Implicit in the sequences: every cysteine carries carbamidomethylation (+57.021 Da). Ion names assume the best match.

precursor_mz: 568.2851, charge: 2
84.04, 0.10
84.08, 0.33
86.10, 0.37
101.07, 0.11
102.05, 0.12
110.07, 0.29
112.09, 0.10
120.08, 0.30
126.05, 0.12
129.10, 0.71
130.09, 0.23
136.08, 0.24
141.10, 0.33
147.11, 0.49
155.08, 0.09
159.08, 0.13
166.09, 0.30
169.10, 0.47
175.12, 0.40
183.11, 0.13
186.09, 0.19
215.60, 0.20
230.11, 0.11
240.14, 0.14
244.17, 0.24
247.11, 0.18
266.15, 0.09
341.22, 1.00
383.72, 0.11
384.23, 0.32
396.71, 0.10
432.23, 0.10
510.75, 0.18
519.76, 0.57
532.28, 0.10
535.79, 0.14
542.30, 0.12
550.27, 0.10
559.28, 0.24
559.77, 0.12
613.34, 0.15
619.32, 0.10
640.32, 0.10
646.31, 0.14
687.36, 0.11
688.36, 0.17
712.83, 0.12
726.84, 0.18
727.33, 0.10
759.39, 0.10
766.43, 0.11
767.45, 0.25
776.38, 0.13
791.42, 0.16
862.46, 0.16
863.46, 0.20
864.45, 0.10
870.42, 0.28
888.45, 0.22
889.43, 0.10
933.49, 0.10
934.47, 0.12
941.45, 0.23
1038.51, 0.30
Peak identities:
y1 +K	147.11
y8	870.42
y9 +A	941.45
y10 +P	1038.51
y10++	519.76
b3 +PPA	266.15
y1-H2O	129.10
y1-NH3	130.09
y10-H2O++	510.75
p-H2O++	559.28
p-NH3++	559.77
imm(E-H2O)	84.04
imm(K-NH3)	84.08
imm(E)	102.05
imm(F)	120.08
First choice: PPATETFSGTK
Estimated probability: 0.99
Mods: none; Mass error: -0.0 ppm; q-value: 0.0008; Protein: glucose-6-phosphate 1-epimerase (Esi_0203_0052, D7FQL5); Location: 216-226; Species: Ectocarpus siliculosus; Cleavage: one end was not made by the enzyme

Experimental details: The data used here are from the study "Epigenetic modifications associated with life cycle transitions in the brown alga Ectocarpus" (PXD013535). This sample is of Ectocarpus siliculosus origin. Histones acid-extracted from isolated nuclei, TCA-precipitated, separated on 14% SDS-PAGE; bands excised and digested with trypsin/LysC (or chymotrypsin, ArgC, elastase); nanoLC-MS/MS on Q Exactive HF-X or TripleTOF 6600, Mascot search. The sample was digested using trypsin. Note that the data were acquired on Q Exactive HF-X with HCD fragmentation.